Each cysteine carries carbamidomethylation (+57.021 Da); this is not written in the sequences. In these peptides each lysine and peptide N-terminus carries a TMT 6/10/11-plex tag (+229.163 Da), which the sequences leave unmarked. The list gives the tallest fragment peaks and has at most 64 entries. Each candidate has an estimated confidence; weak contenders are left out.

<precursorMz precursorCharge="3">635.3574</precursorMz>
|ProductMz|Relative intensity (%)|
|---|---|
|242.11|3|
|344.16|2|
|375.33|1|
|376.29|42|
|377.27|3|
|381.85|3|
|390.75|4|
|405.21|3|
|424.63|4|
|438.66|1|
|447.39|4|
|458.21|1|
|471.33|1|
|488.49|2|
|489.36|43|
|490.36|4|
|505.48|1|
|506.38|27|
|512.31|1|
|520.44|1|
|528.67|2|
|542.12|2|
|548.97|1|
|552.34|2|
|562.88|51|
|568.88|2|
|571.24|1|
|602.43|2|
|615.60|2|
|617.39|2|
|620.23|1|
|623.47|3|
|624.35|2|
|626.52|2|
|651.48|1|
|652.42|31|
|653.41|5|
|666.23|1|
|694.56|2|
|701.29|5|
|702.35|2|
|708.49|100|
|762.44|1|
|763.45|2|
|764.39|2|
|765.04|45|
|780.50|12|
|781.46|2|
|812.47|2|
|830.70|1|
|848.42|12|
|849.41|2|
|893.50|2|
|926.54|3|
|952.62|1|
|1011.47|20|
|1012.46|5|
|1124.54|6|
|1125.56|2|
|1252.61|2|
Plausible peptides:
1) DEQVFYIQYLK 99%
PTMs: only the fixed ones | Monoisotopic mass: 1903.0497 Da | Intensity explained: 88% | Bonds covered: 7 of 10 | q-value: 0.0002 | Protein match: Mediator of RNA polymerase II transcription subunit 13-like (MED13L, Q71F56) | Organism: Homo sapiens
Fragment assignments: y1 at 376.29, y1 13C at 377.27, y4^2 at 390.75, b5^2 at 424.63, y5^2 at 447.39, y2 at 489.36, y2 13C at 490.36, b6^2 at 506.38, b7^2 at 562.88, y3 at 652.42, y3 13C at 653.41, b4 at 701.29, b4 13C at 702.35, b9^2 at 708.49, y4-NH3 at 763.45, b10^2 at 765.04, y4 at 780.50, y4 13C at 781.46, b5 at 848.42, b5 13C at 849.41, b6 at 1011.47, b6 13C at 1012.46, b7 at 1124.54, b7 13C at 1125.56, b8 at 1252.61

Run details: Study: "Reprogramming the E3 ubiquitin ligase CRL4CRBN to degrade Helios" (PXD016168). Taxonomy: Homo sapiens. Experimental condition: run type: fraction series; strain: Jurkat; material: cells; health: T-cell acute lymphoblastic leukemia cell line; time: 4 hours; tmt channels: vehicle (DMSO) x3, ALV1 1 µM, ALV2 1 µM; fraction: 5. Enzyme used for proteolysis: trypsin. Instrument and fragmentation method: Orbitrap Fusion Lumos, CID. The fragment scans are low resolution (about ±0.5 m/z).